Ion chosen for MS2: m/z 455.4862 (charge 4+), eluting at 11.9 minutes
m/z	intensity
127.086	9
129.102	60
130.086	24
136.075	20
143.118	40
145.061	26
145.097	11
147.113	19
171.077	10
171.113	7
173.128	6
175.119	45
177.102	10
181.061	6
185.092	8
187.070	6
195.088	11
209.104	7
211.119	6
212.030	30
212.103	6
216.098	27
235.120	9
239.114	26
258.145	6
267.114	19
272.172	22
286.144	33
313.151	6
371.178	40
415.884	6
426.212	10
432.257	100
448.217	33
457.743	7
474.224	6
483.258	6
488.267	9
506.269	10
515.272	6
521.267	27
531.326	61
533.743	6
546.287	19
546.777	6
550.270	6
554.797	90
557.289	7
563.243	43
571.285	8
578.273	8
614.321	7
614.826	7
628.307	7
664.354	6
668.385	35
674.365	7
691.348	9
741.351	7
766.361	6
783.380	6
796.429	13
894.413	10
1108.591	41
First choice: SGLSQTHPSQQHVGLSR
Reliability: secure, 99%
Modified residues: none
Monoisotopic mass: 1817.9133 Da
Precursor error: +1.3 ppm
Intensity explained: 54%
Backbone bonds with an ion: 10 of 16
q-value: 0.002
Protein match: Latent-transforming growth factor beta-binding protein 2 (LTBP2, Q14767)
Location: 280-296
Measured neutral mass: 1817.916 Da
Order not shown by the fragments: S1-G2, S4-T6, G14-S16
Peak labels: 175.119 y1, 432.257 y4, 531.326 y5, 668.385 y6, 506.269 y9^2, 1108.591 y10, 554.797 y10^2, 415.884 y11^3, 521.267 y14^3, 145.061 b2, 258.145 b3, 448.217 b9^2, 546.287 y10-NH3^2, 614.321 y11-H2O^2, 143.118 internal GL-CO, 171.113 internal GL, 185.092 internal PS, 211.119 internal TH-CO, 216.098 internal SQ, 235.120 internal HP, 239.114 internal TH, 313.151 internal PSQ, 614.826 y11-H2O^2 M+1

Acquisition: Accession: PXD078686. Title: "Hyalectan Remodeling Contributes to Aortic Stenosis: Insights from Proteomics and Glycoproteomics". Organism of origin: Homo sapiens. Sample details: material: aortic valve leaflet; extract: 4 M guanidine hydrochloride extract (core matrisome), deglycosylated. Digestion enzyme: trypsin. Instrument: Q Exactive HF, HCD.